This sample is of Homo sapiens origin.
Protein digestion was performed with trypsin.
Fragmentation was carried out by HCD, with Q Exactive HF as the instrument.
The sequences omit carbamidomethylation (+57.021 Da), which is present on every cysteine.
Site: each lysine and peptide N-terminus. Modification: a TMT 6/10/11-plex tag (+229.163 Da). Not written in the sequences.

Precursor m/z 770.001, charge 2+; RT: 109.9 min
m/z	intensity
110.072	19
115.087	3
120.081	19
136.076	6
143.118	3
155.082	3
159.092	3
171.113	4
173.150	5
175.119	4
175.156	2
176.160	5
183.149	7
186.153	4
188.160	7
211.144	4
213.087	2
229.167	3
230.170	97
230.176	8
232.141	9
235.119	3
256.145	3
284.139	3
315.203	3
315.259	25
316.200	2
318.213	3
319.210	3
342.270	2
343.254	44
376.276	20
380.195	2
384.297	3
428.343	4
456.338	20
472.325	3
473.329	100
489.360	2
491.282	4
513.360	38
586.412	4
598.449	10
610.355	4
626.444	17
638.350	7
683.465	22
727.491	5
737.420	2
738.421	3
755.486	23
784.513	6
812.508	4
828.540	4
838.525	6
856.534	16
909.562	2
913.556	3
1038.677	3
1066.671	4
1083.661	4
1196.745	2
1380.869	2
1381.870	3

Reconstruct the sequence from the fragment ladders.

Neutral precursor mass: 1537.987 Da, from m/z 770.001 at charge 2+.

y series, read from the C-terminus, starting from water plus a proton (19.018):
y1 376.276: +357.258 = K(+229.16)
y2 473.329: +97.053 = P
y3 586.412: +113.083 = L/I
y4 683.465: +97.053 = P
y5 784.513: +101.048 = T
y6 913.556: +129.043 = E
y8 1083.661: +170.105 = a gap that may be A + V, or G + L/I (this step gives no order)
y9 1196.745: +113.084 = L/I
From the last y ion up to MH+: 342.25 = L/I with the terminal +229.16

b ions read from the N-terminal end; the starting point is a proton (1.007):
b1 343.254: +342.247 = L/I with the terminal +229.16
b2 456.338: +113.084 = L/I
b3 513.360: +57.022 = G
b4 626.444: +113.084 = L/I
b5 755.486: +129.042 = E
b6 856.534: +101.048 = T
b8 1066.671: +210.137 = a gap that may be L/I + P (this step gives no order)
Difference between MH+ less water and the last b ion: 454.31 = a gap that may be K(+229.16) + P (this step gives no order)

Peptide match LLGIETPLPK; calc. mass 1537.985 Da. The mass differences alone cannot distinguish L from I.

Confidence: 0.99
Peak labels: int. LG-CO 143.118, int. LG 171.113, int. PL-CO 183.149, int. PL 211.144, intact tag 230.170, a1 315.259, b1 343.254, y1 376.276, a2 428.343, b2 456.338, y2 473.329, b3 513.360, y3 586.412, a4 598.449, b4 626.444, y4 683.465, a5 727.491, b5 755.486, y5 784.513, a6 828.540, b6-H2O 838.525, b6 856.534, y6 913.556, a8 1038.677, b8 1066.671, y8 1083.661, y9 1196.745